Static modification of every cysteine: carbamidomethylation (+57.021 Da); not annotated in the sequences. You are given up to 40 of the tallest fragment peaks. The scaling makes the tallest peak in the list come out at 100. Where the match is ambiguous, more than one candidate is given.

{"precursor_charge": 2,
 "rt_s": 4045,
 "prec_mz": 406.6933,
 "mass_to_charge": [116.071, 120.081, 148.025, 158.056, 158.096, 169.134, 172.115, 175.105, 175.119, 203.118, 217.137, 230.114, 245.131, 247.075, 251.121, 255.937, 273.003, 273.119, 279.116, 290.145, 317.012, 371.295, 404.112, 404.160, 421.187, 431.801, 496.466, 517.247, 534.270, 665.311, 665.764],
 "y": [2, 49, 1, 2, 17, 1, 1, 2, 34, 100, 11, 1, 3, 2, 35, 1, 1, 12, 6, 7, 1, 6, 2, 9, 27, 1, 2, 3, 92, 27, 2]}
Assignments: y1 +R = 175.119, y2 +D = 290.145, y3 +M = 421.187, y4 +I = 534.270, y5 +M = 665.311, b2 +FM = 279.116, y2-NH3 = 273.119, y3-NH3 = 404.160, y4-NH3 = 517.247, a2 = 251.121, int. MI-CO = 217.137, int. MI = 245.131, int. MD = 247.075, immonium F = 120.081
What it could be: {"FMIMDR": "secure"}
Modifications: none | Monoisotopic mass: 811.3721 Da | Bonds covered: 5 of 5 | Measured neutral mass: 811.372 Da | Order not fixed by the main ion series: none

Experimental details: Sample species: Homo sapiens. Proteolysis was carried out with trypsin. Precursor fragmentation: HCD.